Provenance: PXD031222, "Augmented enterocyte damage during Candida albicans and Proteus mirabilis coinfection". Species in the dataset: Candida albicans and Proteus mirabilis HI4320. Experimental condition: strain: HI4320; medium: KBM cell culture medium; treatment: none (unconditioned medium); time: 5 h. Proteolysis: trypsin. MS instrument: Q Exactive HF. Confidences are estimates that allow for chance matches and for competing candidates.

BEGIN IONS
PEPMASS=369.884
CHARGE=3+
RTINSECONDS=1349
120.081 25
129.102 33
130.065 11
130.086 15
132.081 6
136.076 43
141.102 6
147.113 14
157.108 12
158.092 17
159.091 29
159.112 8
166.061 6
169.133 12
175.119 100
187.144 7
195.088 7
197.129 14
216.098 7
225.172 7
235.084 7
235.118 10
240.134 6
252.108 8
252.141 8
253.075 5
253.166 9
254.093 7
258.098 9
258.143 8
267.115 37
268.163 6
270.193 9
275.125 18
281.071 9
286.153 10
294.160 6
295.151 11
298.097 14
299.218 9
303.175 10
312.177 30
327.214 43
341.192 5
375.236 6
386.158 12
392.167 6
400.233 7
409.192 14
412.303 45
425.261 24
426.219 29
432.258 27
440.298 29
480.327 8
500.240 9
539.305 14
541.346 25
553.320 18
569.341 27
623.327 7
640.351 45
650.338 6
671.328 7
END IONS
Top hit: RLGIEINHR
P(correct): 99%
Also possible: none found
Modifications: none
Molecular formula: C47H82N18O13
Calculated mass: 1106.6309 Da
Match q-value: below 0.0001
Taxon: Proteus mirabilis
Residues whose order the peaks leave open: R1-L2
Fragment ions: 175.119 (y1), 312.177 (y2), 426.219 (y3), 539.305 (y4), 270.193 (b2), 327.214 (b3), 440.298 (b4), 569.341 (b5), 157.108 (y1-18), 158.092 (y1-17), 295.151 (y2-17), 409.192 (y3-17), 650.338 (y5-18), 253.166 (b2-17), 299.218 (a3), 412.303 (a4), 541.346 (a5)